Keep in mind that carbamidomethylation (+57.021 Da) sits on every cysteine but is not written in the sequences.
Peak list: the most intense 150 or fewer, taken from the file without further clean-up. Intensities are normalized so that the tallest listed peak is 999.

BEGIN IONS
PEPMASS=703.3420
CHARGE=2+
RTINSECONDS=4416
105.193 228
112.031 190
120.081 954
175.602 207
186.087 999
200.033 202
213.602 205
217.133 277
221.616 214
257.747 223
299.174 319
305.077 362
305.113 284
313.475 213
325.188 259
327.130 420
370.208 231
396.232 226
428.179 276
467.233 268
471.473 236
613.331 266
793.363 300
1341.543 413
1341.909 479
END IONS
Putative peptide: ANLAAATPDNPFGF 90%
Modifications: none
Calculated mass: 1404.6674 Da
Share of listed intensity explained: 49%
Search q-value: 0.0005
From protein: Actin cytoskeleton-regulatory complex protein SLA1 (SMACR_00471, A0A8S9A407)
Taxon: Sordaria macrospora
Precursor neutral mass: 1404.669 Da
Order taken from the database: A1-N2, A5-T7, P8-N10, P11-F14
Labelled peaks:
120.081	imm F
186.087	b2
299.174	b3
327.130	int PDN
370.208	b4
428.179	int TPDN
467.233	y4
613.331	b7
793.363	y7

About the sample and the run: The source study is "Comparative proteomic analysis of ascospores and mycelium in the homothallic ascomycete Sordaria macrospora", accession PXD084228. Organism(s): Sordaria macrospora. The proteins had been digested by trypsin. Mass spectrometer: Q Exactive HF. Fragmentation method: HCD.